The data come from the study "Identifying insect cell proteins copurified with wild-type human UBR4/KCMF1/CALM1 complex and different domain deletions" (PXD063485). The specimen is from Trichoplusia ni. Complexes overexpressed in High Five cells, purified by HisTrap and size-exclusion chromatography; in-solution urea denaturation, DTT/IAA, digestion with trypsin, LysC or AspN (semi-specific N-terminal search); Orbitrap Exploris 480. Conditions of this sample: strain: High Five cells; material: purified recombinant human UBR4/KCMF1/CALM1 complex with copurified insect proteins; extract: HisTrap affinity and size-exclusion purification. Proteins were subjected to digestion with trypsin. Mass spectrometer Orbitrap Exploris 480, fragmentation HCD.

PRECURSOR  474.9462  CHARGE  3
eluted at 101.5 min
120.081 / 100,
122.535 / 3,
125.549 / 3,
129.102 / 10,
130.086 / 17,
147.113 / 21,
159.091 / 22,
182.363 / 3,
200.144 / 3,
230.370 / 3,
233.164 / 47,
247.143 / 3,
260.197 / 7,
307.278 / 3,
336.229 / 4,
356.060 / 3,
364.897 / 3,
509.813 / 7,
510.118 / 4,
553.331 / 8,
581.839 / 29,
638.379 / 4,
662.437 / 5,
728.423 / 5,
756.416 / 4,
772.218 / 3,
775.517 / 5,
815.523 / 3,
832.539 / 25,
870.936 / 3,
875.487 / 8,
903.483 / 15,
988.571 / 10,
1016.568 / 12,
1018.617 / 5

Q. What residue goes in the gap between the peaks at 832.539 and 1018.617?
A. The spacing comes out at 186.078. That corresponds to tryptophan (W), residue mass 186.079.

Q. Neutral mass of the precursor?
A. The calculation (m/z − 1.00728) × 3 returns 1421.817 Da.

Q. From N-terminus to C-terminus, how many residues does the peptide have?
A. It has 12 residues.

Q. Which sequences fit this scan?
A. FIGSWGLRVFLK, probability 99%

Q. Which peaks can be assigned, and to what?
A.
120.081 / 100 immonium F,
122.535 / 3 unknown,
125.549 / 3 unknown,
129.102 / 10 y1-H2O,
130.086 / 17 y1-NH3,
147.113 / 21 y1,
159.091 / 22 immonium W,
182.363 / 3 unknown,
200.144 / 3 unknown,
230.370 / 3 unknown,
233.164 / 47 a2,
247.143 / 3 VF internal,
260.197 / 7 y2,
307.278 / 3 unknown,
336.229 / 4 unknown,
356.060 / 3 unknown,
364.897 / 3 unknown,
509.813 / 7 y8++,
510.118 / 4 unknown,
553.331 / 8 y9++,
581.839 / 29 y10++,
638.379 / 4 y11++,
662.437 / 5 y5,
728.423 / 5 unknown,
756.416 / 4 unknown,
772.218 / 3 unknown,
775.517 / 5 y6,
815.523 / 3 unknown,
832.539 / 25 y7,
870.936 / 3 unknown,
875.487 / 8 unknown,
903.483 / 15 unknown,
988.571 / 10 a9,
1016.568 / 12 b9,
1018.617 / 5 y8